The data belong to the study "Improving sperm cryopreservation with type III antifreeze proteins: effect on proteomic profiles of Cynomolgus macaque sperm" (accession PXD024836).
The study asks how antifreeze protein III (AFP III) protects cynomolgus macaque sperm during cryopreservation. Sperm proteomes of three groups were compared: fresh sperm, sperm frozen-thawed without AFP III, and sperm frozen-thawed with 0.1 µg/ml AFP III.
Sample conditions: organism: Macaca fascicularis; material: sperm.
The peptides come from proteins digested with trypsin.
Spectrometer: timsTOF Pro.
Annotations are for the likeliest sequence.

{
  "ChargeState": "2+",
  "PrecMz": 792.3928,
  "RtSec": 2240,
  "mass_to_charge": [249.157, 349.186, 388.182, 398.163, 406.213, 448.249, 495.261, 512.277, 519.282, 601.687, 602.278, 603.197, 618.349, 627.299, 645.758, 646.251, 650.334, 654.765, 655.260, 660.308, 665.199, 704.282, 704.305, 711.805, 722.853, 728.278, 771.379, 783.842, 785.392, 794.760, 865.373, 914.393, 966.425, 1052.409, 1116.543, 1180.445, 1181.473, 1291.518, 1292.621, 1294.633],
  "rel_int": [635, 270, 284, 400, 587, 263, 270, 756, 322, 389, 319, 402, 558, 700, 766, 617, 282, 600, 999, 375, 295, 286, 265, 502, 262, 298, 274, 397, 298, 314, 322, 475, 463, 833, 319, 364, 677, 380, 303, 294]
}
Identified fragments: {"966.425": "y8", "1292.621": "y12", "349.186": "b3 +KYG", "448.249": "b4 +V", "519.282": "b5 +A", "618.349": "b6 +V"}
Peptide: KYGVAVQDFAGSWR
Certainty: high
Could also be: none close
Chemical formula: C73H106N20O20 | Theoretical neutral mass: 1582.7892 Da | Precursor mass error: -11.5 ppm | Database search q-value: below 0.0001 | Precursor neutral mass: 1582.771 Da | Order not shown by the fragments: K1-Y2, Q7-R14